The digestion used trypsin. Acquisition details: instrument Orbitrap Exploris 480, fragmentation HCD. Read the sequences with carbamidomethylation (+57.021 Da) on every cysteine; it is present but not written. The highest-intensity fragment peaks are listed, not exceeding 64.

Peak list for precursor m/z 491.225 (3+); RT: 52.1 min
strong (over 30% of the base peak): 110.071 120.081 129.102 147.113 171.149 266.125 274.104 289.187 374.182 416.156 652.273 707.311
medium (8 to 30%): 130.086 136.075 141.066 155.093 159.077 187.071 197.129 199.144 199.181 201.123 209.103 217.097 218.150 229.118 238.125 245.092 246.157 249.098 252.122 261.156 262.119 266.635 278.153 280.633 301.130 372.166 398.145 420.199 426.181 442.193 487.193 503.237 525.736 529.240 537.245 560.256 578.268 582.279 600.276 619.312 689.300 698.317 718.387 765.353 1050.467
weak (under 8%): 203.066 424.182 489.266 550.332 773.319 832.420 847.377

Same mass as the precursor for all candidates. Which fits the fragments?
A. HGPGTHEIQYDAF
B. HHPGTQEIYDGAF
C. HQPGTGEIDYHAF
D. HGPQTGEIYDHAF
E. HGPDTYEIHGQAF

Best fit: C
b and y ions that find a matching peak: 0 for A, 0 for B, 8 for C, 6 for D and 2 for E.

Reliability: secure
Assignments: 374.182 -> y(3), 537.245 -> y(4), 652.273 -> y(5), 765.353 -> y(6), 266.125 -> b(2), 420.199 -> b(4), 578.268 -> b(6), 707.311 -> b(7), 249.098 -> b(2)-NH3, 503.237 -> b(5)-H2O, 252.122 -> b(5)-H2O^2, 560.256 -> b(6)-H2O, 280.633 -> b(6)-H2O^2, 689.300 -> b(7)-H2O, 141.066 -> internal-GT-H2O, 159.077 -> internal-GT, 187.071 -> internal-GE, 201.123 -> internal-ID-CO, 209.103 -> internal-HA, 229.118 -> internal-ID, 301.130 -> internal-YH, 372.166 -> internal-YHA, 416.156 -> internal-DYH, 442.193 -> internal-PGTGE, 487.193 -> internal-DYHA, 529.240 -> internal-IDYH, 110.071 -> imm(H), 120.081 -> imm(F), 136.075 -> imm(Y)